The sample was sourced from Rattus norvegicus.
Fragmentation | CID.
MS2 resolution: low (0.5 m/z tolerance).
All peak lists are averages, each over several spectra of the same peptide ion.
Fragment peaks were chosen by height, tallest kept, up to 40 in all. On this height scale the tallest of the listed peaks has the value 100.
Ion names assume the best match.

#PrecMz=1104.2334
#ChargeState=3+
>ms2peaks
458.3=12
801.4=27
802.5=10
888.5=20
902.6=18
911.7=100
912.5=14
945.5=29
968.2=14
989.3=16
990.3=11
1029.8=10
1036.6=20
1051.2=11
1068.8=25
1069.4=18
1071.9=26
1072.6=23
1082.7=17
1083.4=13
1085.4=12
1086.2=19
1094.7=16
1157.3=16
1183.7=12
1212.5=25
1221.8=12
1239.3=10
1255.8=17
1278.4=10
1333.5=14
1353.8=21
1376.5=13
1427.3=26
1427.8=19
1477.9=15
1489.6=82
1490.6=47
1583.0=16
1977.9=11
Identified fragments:
y4 458.3
y7 +PVF 801.4
y8 +S 888.5
y9 +G 945.5
y12 +DC[Carbamidomethyl]L 1333.5
y16++ 911.7
y17++ +L 968.2
y18++ +H 1036.6
y19++ +A 1071.9
y21++ +AV 1157.3
y22++ +E 1221.8
y23++ +L 1278.4
y28+++ 1029.8
b10 1069.4
b13 +VAH 1376.5
b14 +L 1489.6
b18 1977.9
b18++ 989.3
b21++ +DC[Carbamidomethyl]L 1183.7
b23++ +GS 1255.8
b25++ +PV 1353.8
b26++ +F 1427.3
b27++ +T 1477.9
b29++ +PI 1583.0
y16-H2O++ 902.6
b22++ or y22-H2O++ 1212.5
y7 iso1 802.5
b14 iso1 1490.6
Putative peptide: Q[Gln->pyro-Glu]IETGPFLEAVAHLPPFFDC[Carbamidomethyl]LGSPVFTPIK
Confidence: confident
Also possible: -
Modified residues: cyclisation to pyroglutamate on Q1 and carbamidomethylation on C20; Intensity explained: 78%; Cleavages seen: 17 of 29; Protein's organism: Rattus norvegicus; Order taken from the database: Q1-I2, E3-F7, P15-F18, D19-L21, P24-V25, P28-I29